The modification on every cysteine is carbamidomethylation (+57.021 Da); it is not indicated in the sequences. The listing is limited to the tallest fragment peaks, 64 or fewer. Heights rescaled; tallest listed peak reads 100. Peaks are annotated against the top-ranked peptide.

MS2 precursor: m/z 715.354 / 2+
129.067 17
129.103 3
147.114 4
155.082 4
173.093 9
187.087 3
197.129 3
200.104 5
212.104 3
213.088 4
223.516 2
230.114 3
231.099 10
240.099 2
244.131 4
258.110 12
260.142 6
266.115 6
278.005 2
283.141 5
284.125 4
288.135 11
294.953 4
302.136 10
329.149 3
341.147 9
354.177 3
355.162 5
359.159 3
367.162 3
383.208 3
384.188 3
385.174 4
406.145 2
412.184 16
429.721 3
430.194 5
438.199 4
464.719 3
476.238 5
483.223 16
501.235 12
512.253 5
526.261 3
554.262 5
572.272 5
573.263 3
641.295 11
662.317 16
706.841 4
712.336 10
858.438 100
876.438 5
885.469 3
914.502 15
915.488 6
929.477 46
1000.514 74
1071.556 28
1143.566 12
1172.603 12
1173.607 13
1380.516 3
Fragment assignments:
147.114  y1
476.238  y4
662.317  y5
858.438  y7
429.721  y7++
929.477  y8
1000.514  y9
1071.556  y10
1172.603  y11
129.067  b2
258.110  b3
359.159  b4
430.194  b5
501.235  b6
572.272  b7
129.103  y1-H2O
240.099  b3-H2O
341.147  b4-H2O
412.184  b5-H2O
483.223  b6-H2O
554.262  b7-H2O
230.114  a3
706.841  precursor-NH3++
155.082  internal TA-H2O
173.093  internal TA
197.129  internal PV
213.088  internal ET-H2O
231.099  internal ET
244.131  internal TAA
284.125  internal AET-H2O
302.136  internal AET
383.208  internal PVW
512.253  internal PVWE
641.295  internal PVWEE
712.336  internal PVWEEA
1173.607  y11 isotope
Leading candidate: GAETAAAPVWEEAK (99%)

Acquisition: The sample derives from Homo sapiens. Fragmentation: HCD.